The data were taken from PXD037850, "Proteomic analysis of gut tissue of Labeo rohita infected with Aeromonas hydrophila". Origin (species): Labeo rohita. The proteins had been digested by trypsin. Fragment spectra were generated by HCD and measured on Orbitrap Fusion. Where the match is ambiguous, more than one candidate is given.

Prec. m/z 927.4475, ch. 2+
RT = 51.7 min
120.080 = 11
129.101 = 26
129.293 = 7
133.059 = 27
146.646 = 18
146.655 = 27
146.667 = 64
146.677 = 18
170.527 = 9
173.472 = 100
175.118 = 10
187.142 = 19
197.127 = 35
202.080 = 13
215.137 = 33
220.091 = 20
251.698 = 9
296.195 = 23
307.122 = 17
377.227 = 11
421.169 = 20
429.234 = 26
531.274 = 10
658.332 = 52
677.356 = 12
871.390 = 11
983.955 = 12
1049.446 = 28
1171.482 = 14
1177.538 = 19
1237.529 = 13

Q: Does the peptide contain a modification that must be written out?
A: Modifications to report: none.

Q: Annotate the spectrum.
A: {"y(1) +N": 133.059, "y(2) +S": 220.091, "y(3) +S": 307.122, "y(4) +N": 421.169, "y(10)": 1049.446, "y(11) +K": 1177.538, "b(2) +IT": 215.137, "b(4) +VD": 429.234, "b(6) +FT": 677.356, "y(2)-H2O": 202.080, "b(2)-H2O": 197.127, "b(3)-H2O": 296.195, "b(12)-NH3++": 658.332, "a(2)": 187.142, "imm F": 120.080}

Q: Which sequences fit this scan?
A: ITVDFTKPTSNQTNSSN (near certain, 99%)